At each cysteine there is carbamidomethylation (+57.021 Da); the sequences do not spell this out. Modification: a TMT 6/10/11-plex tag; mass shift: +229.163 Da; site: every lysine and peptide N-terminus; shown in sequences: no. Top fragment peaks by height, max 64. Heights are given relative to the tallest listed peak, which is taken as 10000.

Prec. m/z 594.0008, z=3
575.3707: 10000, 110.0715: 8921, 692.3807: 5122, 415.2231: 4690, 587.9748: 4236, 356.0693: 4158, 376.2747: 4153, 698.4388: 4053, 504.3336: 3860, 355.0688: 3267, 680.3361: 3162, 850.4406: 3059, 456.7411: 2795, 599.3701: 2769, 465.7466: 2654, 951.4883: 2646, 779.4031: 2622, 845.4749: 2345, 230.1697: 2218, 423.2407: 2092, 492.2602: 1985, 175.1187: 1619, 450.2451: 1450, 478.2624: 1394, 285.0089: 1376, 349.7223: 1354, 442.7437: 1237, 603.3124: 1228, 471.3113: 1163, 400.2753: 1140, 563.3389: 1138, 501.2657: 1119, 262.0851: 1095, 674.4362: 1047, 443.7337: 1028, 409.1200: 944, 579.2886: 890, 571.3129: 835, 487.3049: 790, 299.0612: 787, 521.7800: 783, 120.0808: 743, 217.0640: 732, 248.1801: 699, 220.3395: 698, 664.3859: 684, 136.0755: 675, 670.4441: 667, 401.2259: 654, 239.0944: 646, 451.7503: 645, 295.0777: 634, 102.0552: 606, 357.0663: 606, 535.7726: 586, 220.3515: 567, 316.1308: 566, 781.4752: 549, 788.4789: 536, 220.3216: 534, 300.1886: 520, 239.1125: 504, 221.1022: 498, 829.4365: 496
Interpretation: LQQVM[+15.9949]M[+15.9949]NVAQK (0.99)
Mods: oxidation on M5 and oxidation on M6 | Formula: C70[13C]8H136N18[15N]2O22S2 | Calculated mass: 1778.9789 Da | Precursor error: +1.0 ppm | Matched intensity: 30% | Backbone bonds with an ion: 9 of 10 | Order not shown by the fragments: L1-Q2
Assignments:
230.1697: whole tag
376.2747: y1
409.1200: internal M[+15.9949]M[+15.9949]N
471.3113: b2
487.3049: y2-NH3
504.3336: y2
575.3707: y3
599.3701: b3
670.4441: a4
674.4362: y4
698.4388: b4
781.4752: b5-CH4SO
788.4789: y5
845.4749: b5

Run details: This sample is of Oceanidesulfovibrio marinus origin. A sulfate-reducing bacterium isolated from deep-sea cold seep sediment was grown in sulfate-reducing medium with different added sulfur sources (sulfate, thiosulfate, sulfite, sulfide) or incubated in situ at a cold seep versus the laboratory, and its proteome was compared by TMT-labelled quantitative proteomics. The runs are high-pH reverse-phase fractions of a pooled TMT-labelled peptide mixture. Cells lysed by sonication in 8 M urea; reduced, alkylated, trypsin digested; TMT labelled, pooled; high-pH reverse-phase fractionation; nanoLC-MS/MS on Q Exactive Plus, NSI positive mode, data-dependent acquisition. Sample details: run type: fraction series; strain: CS1; material: cells. The peptides result from digestion with trypsin. Fragmentation: HCD; instrument: Q Exactive Plus.